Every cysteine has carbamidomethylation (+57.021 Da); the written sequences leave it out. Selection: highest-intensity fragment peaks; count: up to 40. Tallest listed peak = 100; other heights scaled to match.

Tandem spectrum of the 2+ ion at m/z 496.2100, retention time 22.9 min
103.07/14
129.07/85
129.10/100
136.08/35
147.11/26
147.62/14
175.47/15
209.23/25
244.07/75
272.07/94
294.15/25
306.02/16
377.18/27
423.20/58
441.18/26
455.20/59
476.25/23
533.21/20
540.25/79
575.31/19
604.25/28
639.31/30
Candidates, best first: {"QCVYM(ox)M(ox)K": 0.90}
Theoretical neutral mass: 990.3973 Da
Explained intensity: 53%
Cleavages seen: 4 of 6
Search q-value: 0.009
Protein's organism: Homo sapiens
Observed mass: 990.405 Da
Residues the ladder does not order: Q1-V3
Peak identities:
103.07/14 = unassigned
129.07/85 = unassigned
129.10/100 = y(1)-H2O
136.08/35 = immonium Y
147.11/26 = y(1)
147.62/14 = unassigned
175.47/15 = unassigned
209.23/25 = unassigned
244.07/75 = unassigned
272.07/94 = b(2)-NH3
294.15/25 = y(2)
306.02/16 = unassigned
377.18/27 = y(3)-CH4SO
423.20/58 = unassigned
441.18/26 = y(3)
455.20/59 = unassigned
476.25/23 = unassigned
533.21/20 = unassigned
540.25/79 = y(4)-CH4SO
575.31/19 = unassigned
604.25/28 = y(4)
639.31/30 = y(5)-CH4SO

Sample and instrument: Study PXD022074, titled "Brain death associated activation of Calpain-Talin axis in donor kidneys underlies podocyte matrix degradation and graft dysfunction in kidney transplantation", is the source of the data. The sample analysed here came from Homo sapiens. Enzyme: trypsin. The measurements were made on Q Exactive HF.